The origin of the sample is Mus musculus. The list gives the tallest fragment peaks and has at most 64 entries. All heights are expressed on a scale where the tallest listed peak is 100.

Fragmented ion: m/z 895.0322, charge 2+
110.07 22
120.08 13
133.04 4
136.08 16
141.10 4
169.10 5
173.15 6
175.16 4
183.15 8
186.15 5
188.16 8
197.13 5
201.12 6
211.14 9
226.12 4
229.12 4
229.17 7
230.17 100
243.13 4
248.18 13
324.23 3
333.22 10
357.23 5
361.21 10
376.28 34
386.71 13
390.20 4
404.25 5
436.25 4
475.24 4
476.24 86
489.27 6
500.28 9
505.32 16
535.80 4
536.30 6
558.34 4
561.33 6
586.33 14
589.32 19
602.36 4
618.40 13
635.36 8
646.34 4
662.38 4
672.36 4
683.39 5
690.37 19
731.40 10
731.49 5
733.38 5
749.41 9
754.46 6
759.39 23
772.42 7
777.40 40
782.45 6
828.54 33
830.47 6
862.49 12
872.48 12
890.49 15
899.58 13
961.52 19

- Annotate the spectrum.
  376.28 y1+
505.32 y2+
618.40 y3+
731.49 y4+
828.54 y5+
899.58 y6+
361.21 b1+
476.24 b2+
589.32 b3+
690.37 b4+
777.40 b5+
890.49 b6+
961.52 b7+
672.36 b4-H2O+
759.39 b5-H2O+
872.48 b6-H2O+
333.22 a1+
561.33 a3+
662.38 a4+
749.41 a5+
862.49 a6+
141.10 internal-AP-CO
169.10 internal-AP
183.15 internal-PL-CO
201.12 internal-SI
211.14 internal-PL
229.12 internal-N(deam)I
243.13 internal-LE
324.23 internal-PLL
230.17 tag ion

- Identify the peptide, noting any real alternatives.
  (tmt)-MN(deam)ITSIAPLLEK(tmt) (0.99)

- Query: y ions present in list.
  y1, y2, y3, y4, y5 and y6.

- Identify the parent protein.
  N-acetylneuraminate (7)9-O-acetyltransferase (Casd1, Q7TN73), residues 186 to 197.